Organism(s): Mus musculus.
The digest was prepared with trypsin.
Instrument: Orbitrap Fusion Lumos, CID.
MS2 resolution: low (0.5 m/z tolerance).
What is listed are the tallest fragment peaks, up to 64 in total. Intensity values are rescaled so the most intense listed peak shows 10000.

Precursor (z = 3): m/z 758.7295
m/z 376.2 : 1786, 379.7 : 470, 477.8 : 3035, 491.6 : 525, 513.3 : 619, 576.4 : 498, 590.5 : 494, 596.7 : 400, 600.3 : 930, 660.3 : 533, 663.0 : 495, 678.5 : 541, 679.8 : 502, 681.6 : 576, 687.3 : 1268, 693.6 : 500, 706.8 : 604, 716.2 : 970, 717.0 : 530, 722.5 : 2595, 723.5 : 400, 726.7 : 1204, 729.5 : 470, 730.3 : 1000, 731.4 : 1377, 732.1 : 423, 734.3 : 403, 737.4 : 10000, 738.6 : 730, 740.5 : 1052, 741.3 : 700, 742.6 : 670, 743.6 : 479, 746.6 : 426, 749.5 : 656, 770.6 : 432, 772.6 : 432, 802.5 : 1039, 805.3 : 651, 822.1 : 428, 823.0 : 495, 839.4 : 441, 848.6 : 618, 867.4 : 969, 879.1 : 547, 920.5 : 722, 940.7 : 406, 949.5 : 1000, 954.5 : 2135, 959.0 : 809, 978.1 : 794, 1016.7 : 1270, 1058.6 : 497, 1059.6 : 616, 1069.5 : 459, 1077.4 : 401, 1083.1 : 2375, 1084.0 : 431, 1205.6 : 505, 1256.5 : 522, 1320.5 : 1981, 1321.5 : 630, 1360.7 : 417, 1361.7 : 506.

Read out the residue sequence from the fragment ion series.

The precursor ion (m/z 758.7295, charge 3+) has a neutral mass of 2273.167 Da.

y fragments, read from the C-terminus, starting with one water and one proton (19.018):
y1 376.2: +357.2 = K(+229.16)
y2 513.3: +137.1 = H
y3 600.3: +87.0 = S
y4 687.3: +87.0 = S
y? 954.5: +267.2 = a stretch of undetermined residues
y? 1069.5: +115.0 = D
What remains between the final y ion and the whole peptide (MH+)? 1204.7 = a stretch of undetermined residues

b ladder as read from the N-terminus, with a proton (1.007) as the base:
b? 660.3: +659.3 = a stretch of undetermined residues
b? 731.4: +71.1 = A
b? 802.5: +71.1 = A
b? 949.5: +147.0 = maybe F, or M(+15.99)
b? 1077.4: +127.9 = Q
b? 1205.6: +128.2 = Q
b? 1320.5: +114.9 = D

These steps get as far as [659.3]AA[147.0]QQD[267.2]SSHK[+229.1629], leaving the gaps open.

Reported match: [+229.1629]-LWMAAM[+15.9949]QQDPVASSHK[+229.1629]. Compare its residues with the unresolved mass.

[+229.1629]-LWM weighs 659.367, for the gap of 659.3.
M[+15.9949] weighs 147.035, for the gap of 147.0.
PVA weighs 267.158, for the gap of 267.2.
Total: 2273.170 Da calculated, 2273.167 Da from the precursor.

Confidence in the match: 99%
Peak labels:
376.2 y1+
379.7 y5++
477.8 y7++
513.3 y2+
600.3 y3+
660.3 b3+
687.3 y4+
731.4 b4+
740.5 y5-H2O+
772.6 y12++
802.5 b5+
949.5 b6+
954.5 y7+
1069.5 y8+
1077.4 b7+
1205.6 b8+
1320.5 b9+
1321.5 b9+ isotope